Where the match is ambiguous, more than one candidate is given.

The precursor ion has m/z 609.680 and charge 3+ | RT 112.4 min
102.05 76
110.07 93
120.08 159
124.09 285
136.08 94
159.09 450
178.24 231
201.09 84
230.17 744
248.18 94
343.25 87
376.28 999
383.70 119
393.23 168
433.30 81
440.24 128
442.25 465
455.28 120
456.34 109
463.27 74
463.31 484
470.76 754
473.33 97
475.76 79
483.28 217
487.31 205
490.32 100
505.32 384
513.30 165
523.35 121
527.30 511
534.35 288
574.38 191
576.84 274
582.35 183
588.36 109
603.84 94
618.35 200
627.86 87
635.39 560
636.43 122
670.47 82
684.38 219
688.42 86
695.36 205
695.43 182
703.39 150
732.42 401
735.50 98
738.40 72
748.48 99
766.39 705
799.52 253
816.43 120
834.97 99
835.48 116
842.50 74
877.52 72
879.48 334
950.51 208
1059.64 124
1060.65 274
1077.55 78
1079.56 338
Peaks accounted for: y_1 +K[+229.1629] (376.28), y_2 +S (463.31), y_3 +A (534.35), y_4 +T (635.39), y_5 +I (748.48), y_6 +E (877.52), b_5 (695.36), b_6 +A (766.39), b_7 +L (879.48), b_8 +A (950.51), b_9 +E (1079.56), a_6 (738.40), E immonium (102.05), Y immonium (136.08), cleaved tag (230.17)
Assignment: [+229.1629]-TGSYGALAEITASK[+229.1629]
Confidence: 99%
Alternative assignments: none found
Calculated mass: 1826.0191 Da | Matched intensity: 37% | Cleavages seen: 9 of 13 | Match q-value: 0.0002 | Protein's organism: Felis catus | Measured neutral mass: 1826.018 Da | Order not fixed by the main ion series: T1-G5

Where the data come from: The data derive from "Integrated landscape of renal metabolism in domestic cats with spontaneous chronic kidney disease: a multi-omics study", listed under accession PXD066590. Biological source: Felis catus. Experimental condition: material: kidney cortex. Protein cleavage by trypsin. Source instrument: Orbitrap Fusion Lumos.